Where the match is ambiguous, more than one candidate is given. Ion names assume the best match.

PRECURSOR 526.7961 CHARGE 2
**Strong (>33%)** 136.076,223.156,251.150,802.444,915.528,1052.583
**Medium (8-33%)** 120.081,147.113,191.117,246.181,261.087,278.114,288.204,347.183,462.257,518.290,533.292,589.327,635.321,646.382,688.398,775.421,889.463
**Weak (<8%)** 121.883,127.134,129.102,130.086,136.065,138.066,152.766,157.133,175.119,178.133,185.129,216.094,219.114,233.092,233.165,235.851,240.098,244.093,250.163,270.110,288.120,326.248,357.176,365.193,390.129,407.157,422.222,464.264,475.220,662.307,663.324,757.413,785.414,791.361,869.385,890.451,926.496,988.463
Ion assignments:
m/z 802.444: y7
m/z 1052.583: prec
m/z 915.528: y8
m/z 251.150: b2
m/z 223.156: a2
m/z 288.204: y2
m/z 589.327: y5
m/z 688.398: y6
m/z 347.183: b3-H2O
m/z 518.290: y4
m/z 175.119: y1
m/z 785.414: y7-NH3
m/z 365.193: b3
m/z 464.264: b4
Peptide: HLNVATEIR
Confidence in the match: 99%
Modifications: none
Calculated monoisotopic mass: 1051.5774 Da
Intensity explained: 59%
Bonds covered: 7 of 8
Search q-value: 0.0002
Organism: Trichoplusia ni
Stretches of unproven order: T6-E7

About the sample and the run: Species listed for the study: Spodoptera frugiperda and Trichoplusia ni. Experimental condition: strain: High Five; material: cells; extract: tryptic peptides, high pH reversed-phase prefractionated; method: MaxQuant Andromeda peak list, HCD FTMS. The peptides come from proteins digested with trypsin. The peak lists were processed by MaxQuant, which moves fragments of known charge to their 1+ m/z.